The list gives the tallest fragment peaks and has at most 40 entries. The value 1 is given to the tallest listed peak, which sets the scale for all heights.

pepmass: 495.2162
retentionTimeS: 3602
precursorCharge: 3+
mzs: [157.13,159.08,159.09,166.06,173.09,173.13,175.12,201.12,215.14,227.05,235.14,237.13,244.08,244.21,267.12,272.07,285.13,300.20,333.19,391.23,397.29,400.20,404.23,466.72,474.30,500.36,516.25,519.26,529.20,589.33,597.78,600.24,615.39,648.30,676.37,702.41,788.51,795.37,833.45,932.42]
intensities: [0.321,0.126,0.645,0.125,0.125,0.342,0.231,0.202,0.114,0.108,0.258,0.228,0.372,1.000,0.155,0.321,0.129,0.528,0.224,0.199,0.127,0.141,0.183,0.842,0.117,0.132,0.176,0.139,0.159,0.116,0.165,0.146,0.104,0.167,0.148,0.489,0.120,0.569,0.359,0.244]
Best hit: EC[+57.0215]YVHFEDAWK 99%
Formula: C68H90N16O20S
Backbone bonds with an ion: 8 of 10
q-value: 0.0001
Source protein: Tubulin interacting protein, putative (EHI_103790, C4LVM1)
Position in protein: 502-512
Taxon: Entamoeba histolytica
Residues the ladder does not order: E1-C2, W10-K11
Fragment matches: 159.09 is imm. W, 272.07 is b_2-H2O, 333.19 is y_2, 400.20 is YVH internal, 404.23 is y_3, 466.72 is y_7²⁺, 516.25 is y_8²⁺, 519.26 is y_4, 529.20 is HFED internal, 597.78 is y_9²⁺, 648.30 is y_5, 795.37 is y_6, 932.42 is y_7

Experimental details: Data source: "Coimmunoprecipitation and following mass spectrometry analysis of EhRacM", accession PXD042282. The sample was obtained from Entamoeba histolytica HM-1:IMSS. The study asks which proteins bind the Rho small GTPase EhRacM, a negative regulator of macropinocytosis in Entamoeba histolytica. HA-tagged EhRacM and an empty HA vector (mock) were expressed in trophozoites, crosslinked, and immunoprecipitated with anti-HA. Three independent co-IP pairs were analysed by shotgun proteomics. The sample: strain: HM-1:IMSS; material: trophozoites; genotype: empty vector (pEhEx-HA mock); treatment: DSP crosslinking; medium: BIS medium; extract: anti-HA co-immunoprecipitation eluate. Enzymatic digestion was performed using trypsin. What were the spectra measured on? Orbitrap Fusion Lumos.